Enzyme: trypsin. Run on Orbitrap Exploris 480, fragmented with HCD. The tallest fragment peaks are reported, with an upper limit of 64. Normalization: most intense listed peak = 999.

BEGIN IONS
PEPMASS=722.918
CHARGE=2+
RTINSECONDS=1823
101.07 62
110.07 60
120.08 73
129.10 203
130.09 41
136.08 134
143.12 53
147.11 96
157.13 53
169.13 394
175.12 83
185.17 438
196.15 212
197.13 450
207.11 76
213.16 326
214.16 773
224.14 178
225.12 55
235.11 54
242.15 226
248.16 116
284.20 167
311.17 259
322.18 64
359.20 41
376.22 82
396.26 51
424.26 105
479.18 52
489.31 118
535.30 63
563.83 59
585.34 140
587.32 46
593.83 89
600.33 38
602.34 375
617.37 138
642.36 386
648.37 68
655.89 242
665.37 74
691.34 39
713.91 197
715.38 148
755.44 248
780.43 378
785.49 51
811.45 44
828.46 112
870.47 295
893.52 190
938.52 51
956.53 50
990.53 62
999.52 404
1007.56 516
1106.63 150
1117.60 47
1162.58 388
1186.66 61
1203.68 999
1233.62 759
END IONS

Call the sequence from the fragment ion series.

Converting the precursor at m/z 722.918 (2+) to neutral mass gives 1443.821 Da.

The y series is read from the C-terminus and starts from water plus a proton (19.018):
y1 147.11: +128.09 = K
y2 248.16: +101.05 = T
y3 376.22: +128.06 = Q
y4 489.31: +113.09 = L/I
y5 617.37: +128.06 = Q
y6 780.43: +163.06 = Y
y7 893.52: +113.09 = L/I
y8 1007.56: +114.04 = N
y9 1106.63: +99.07 = V
y10 1203.68: +97.05 = P
The last y ion falls 241.15 short of MH+, which corresponds to a gap, perhaps L/I + Q

b ions read from the N-terminal end; the starting point is a proton (1.007):
b2 242.15: +241.14 = a gap, perhaps L/I + Q
b? 828.46: +586.31 = residues not identified by this step
b? 956.53: +128.07 = Q

Partial sequence: {241.14}PVNLYQLQTK. I and L are not distinguished.

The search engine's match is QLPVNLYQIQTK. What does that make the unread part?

QL accounts for the 241.14 gap (calc. 241.143).
The peptide's calculated mass is 1443.809 Da.

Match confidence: 99%
Explained peaks:
101.07  a1+
129.10  y1-H2O+
130.09  y1-NH3+
136.08  immonium Y
147.11  y1+
169.13  PV-CO internal
197.13  PV internal
214.16  a2+
224.14  b2-H2O+
225.12  b2-NH3+
242.15  b2+
248.16  y2+
311.17  PVN internal
322.18  b3-NH3+
359.20  y3-NH3+
376.22  y3+
424.26  LPVN internal
489.31  y4+
535.30  b5-NH3+
587.32  PVNLY internal
593.83  y10-NH3++
600.33  y5-NH3+
602.34  y10++
617.37  y5+
648.37  b6-NH3+
713.91  parent-H2O++
715.38  PVNLYQ internal
780.43  y6+
828.46  b7+
893.52  y7+
938.52  b8-H2O+
956.53  b8+
990.53  y8-NH3+
1007.56  y8+
1106.63  y9+
1186.66  y10-NH3+
1203.68  y10+
Apparently also in the isolation window: VIAYEDLGPEAIR (2+), giving y1+ 175.12, b2+ 213.16, b3+ 284.20, y5+ 585.34, y6+ 642.36, y7+ 755.44, y8+ 870.47, y9+ 999.52, y10+ 1162.58, y11+ 1233.62